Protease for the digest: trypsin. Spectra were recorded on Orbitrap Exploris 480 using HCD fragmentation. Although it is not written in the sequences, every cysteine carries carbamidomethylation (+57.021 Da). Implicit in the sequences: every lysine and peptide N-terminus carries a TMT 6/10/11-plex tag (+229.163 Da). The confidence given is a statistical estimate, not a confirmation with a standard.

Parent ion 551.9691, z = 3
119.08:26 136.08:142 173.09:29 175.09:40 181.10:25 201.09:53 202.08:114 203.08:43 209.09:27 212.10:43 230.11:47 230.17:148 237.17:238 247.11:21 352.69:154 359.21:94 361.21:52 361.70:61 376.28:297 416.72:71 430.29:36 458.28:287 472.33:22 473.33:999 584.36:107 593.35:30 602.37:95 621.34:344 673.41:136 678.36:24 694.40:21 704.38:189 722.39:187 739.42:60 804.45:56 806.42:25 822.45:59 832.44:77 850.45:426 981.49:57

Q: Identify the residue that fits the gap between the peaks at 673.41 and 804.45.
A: The interval measures 131.04 and matches methionine (M), residue mass 131.04.

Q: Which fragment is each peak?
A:
| m/z | ion |
|---|---|
| 376.28 | y1 +K |
| 473.33 | y2 +P |
| 237.17 | y2++ |
| 602.37 | y3 +E |
| 673.41 | y4 +A |
| 804.45 | y5 +M |
| 359.21 | b1 +E |
| 458.28 | b2 +V |
| 621.34 | b3 +Y |
| 722.39 | b4 +T |
| 850.45 | b5 +Q |
| 981.49 | b6 +M |
| 584.36 | y3-H2O |
| 704.38 | b4-H2O |
| 832.44 | b5-H2O |
| 430.29 | a2 |
| 593.35 | a3 |
| 694.40 | a4 |
| 822.45 | a5 |
| 173.09 | internal-AE-CO |
| 175.09 | internal-MA-CO |
| 201.09 | internal-AE |
| 203.08 | internal-MA |
| 212.10 | internal-TQ-H2O |
| 230.11 | internal-TQ |
| 136.08 | Imm-Y |
| 230.17 | intact tag |

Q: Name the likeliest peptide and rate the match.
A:
1) EVYTQMAEPK	99%

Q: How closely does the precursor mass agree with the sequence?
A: Expected m/z 551.9689; deviation +0.3 ppm.

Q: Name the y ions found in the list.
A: y1, y2, y3, y4 and y5.